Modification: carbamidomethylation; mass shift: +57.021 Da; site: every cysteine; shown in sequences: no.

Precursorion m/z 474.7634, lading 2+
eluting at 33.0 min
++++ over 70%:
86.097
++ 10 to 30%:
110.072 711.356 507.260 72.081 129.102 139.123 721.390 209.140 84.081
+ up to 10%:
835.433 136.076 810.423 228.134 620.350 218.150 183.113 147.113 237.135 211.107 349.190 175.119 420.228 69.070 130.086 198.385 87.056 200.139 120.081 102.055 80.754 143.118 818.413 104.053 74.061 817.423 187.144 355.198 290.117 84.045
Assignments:
147.113  y1
218.150  y2
349.190  y3
420.228  y4
507.260  y5
620.350  y6
721.390  y7
835.433  y8
228.134  b2
129.102  y1-H2O
130.086  y1-NH3
817.423  y8-H2O
818.413  y8-NH3
211.107  b2-NH3
200.139  a2
290.117  internal-SAM
74.061  immonium T
84.081  immonium K-NH3
86.097  immonium L/I
87.056  immonium N
104.053  immonium M
Candidates, best first: {"INTLSAMAK": "99%"}
Mods: none
Elemental formula: C40H73N11O13S
Monoisotopic mass: 947.5110 Da
Mass error: +1.3 ppm
Cleavages seen: 8 of 8
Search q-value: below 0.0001
Protein's organism: Schistosoma mansoni
Neutral mass: 947.512 Da
Order taken from the database: none

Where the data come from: The biological source of the sample is Schistosoma mansoni. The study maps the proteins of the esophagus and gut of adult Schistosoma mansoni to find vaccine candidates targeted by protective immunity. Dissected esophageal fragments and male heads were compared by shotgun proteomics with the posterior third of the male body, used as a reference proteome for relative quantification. The sample was digested using trypsin.